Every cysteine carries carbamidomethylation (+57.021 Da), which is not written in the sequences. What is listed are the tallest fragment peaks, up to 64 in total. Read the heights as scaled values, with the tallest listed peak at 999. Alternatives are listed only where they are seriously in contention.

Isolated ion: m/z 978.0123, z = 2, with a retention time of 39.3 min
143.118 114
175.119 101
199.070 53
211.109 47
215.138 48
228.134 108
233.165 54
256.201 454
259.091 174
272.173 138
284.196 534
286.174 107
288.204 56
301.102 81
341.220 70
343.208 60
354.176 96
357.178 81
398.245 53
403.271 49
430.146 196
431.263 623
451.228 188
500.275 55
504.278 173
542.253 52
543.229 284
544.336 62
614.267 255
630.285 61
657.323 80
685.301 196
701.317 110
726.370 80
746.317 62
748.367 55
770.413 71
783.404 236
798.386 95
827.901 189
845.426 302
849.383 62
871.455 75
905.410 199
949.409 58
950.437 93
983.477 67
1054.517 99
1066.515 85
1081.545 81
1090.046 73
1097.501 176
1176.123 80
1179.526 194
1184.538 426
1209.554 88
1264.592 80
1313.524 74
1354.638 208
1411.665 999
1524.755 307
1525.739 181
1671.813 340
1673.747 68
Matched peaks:
a1 143.118
y1 175.119
int. IGG 228.134
a2 256.201
b2 284.196
y2 288.204
int. IGGL 341.220
a3 403.271
b3 431.263
y4 504.278
b13 2+ 726.370
y15-NH3 2+ 827.901
y8 950.437
y9 1097.501
y10 1184.538
y12 1354.638
y13 1411.665
y14 1524.755
y15 1671.813
Likeliest peptide: [Acetyl]-KLFIGGLSFETTDESLR
Estimated confidence: 85%
Close rivals: K[Acetyl]LFIGGLSFETTDESLR, probability 10%
Same sequence; the site is what is uncertain.
Calculated mass: 1954.0048 Da | Residues the ladder does not order: K1-L2, G6-L7, E10-D13, E14-S15

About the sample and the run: Organism of origin: Homo sapiens. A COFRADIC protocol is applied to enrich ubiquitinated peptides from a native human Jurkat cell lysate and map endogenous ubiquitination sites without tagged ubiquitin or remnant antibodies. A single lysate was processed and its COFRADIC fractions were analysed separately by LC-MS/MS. Sample details: run type: fraction series; strain: Jurkat; material: cell lysate; extract: ubiquitinated peptides (COFRADIC enrichment); method: Q Exactive. Protease: trypsin. These are HCD spectra.